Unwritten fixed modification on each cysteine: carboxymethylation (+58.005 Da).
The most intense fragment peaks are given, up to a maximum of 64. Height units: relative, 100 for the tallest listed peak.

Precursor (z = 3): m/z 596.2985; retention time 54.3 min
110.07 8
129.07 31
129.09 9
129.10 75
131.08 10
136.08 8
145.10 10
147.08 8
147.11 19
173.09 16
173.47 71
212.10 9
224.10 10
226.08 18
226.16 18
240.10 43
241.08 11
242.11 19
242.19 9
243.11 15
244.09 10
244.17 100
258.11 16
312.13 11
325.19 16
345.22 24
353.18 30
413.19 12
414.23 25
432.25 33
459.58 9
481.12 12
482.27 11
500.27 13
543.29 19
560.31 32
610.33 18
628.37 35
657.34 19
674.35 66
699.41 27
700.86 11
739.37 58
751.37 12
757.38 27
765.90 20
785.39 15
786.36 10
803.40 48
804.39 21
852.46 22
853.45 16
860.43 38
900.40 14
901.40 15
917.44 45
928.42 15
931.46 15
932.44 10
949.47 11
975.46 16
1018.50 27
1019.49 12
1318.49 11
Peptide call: EQLKEELNENQSTPK [99%]
Modified residues: none
Molecular formula: C74H123N21O30
Theoretical neutral mass: 1785.8745 Da
Error: -0.4 ppm
Bonds covered: 10 of 14
Protein: Serine/threonine-protein kinase TAO1 (TAOK1, Q7L7X3)
Position in protein: 564-578
Precursor neutral mass: 1785.874 Da
Assigned peaks: 129.10 y1-H2O | 147.11 y1 | 226.08 int. NE-H2O | 226.16 y2-H2O | 240.10 b2-H2O | 241.08 b2-NH3 | 242.19 int. LK | 243.11 int. NQ | 244.09 int. NE | 244.17 y2 | 258.11 b2 | 345.22 y3 | 353.18 b3-H2O | 414.23 y4-H2O | 432.25 y4 | 482.27 b4-NH3 | 543.29 y5-NH3 | 560.31 y5 | 610.33 b5-H2O | 674.35 y6 | 739.37 b6-H2O | 757.38 b6 | 785.39 y7-H2O | 786.36 y7-NH3 | 803.40 y7 | 852.46 b7-H2O | 900.40 y8-NH3 | 901.40 y8-NH3+i | 917.44 y8

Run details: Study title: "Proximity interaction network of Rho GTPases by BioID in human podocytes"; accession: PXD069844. Sample origin: Homo sapiens. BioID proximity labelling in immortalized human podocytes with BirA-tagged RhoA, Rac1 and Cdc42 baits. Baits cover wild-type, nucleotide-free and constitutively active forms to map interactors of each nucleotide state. Recorded for this sample: material: immortalized podocytes, streptavidin pulldown; treatment: BioID bait Rac1; genotype: wild type. Proteolysis: trypsin. Run on Orbitrap Fusion.